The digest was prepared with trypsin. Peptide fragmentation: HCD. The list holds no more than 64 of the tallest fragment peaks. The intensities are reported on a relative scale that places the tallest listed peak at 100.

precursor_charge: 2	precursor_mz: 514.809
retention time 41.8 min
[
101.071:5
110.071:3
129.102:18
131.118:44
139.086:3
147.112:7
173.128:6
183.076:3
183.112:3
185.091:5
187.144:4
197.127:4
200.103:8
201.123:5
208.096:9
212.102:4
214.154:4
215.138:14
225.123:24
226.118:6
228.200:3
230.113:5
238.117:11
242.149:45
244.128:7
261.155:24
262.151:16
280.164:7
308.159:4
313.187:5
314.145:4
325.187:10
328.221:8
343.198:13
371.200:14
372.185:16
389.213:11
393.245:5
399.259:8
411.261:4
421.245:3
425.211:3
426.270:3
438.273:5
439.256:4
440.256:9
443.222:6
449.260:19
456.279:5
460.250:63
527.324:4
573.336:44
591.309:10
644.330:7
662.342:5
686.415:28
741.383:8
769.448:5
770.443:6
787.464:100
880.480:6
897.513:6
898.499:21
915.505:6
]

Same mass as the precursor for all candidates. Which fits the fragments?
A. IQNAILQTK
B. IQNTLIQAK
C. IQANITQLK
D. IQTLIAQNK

The answer is D.

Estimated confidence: 0.99
Assigned peaks: 787.464: y7, 460.250: y4, 242.149: b2, 573.336: y5, 686.415: y6, 261.155: y2, 225.123: b2-NH3, 898.499: y8-NH3, 449.260: y8-H2O++, 129.102: y1-H2O, 372.185: y3-NH3, 215.138: internal TL, 371.200: y3-H2O, 343.198: b3, 389.213: y3, 325.187: b3-H2O, 200.103: internal AQ, 399.259: internal TLIA, 328.221: internal TLI, 244.128: y2-NH3, 147.112: y1, 770.443: y7-NH3, 443.222: y4-NH3, 897.513: y8-H2O, 101.071: imm Q, 313.187: internal IAQ, 230.113: internal QT, 438.273: b4-H2O, 769.448: y7-H2O, 456.279: b4, 214.154: a2, 212.102: internal QT-H2O, 197.127: internal TL-H2O, 439.256: b4-NH3, 187.144: internal TL-CO, 314.145: internal AQN, 426.270: internal LIAQ